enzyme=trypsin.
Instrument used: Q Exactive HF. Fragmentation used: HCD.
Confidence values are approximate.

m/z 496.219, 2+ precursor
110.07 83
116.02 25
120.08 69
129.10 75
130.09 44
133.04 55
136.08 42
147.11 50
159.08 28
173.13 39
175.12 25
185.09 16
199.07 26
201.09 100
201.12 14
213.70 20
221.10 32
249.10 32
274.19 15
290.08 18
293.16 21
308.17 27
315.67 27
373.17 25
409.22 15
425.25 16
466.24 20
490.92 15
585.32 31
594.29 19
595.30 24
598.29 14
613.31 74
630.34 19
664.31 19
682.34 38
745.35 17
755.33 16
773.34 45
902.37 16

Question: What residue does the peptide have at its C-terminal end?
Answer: That is alanine (A).

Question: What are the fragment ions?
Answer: 201.09: y2-H2O; 110.07: immonium H; 613.31: b6; 120.08: immonium F; 133.04: immonium C(cam); 773.34: b7; 585.32: a6; 308.17: b3; 595.30: b6-H2O; 466.24: b5; 745.35: a7; 755.33: b7-H2O; 409.22: b4

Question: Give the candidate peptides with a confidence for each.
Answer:
* VAHTGFC(+57.02)EA: near certain

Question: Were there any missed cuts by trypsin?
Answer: Zero.

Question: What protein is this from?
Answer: Plasma retinol-binding protein II (rbp4, Q9PT95), residues 183 to 191.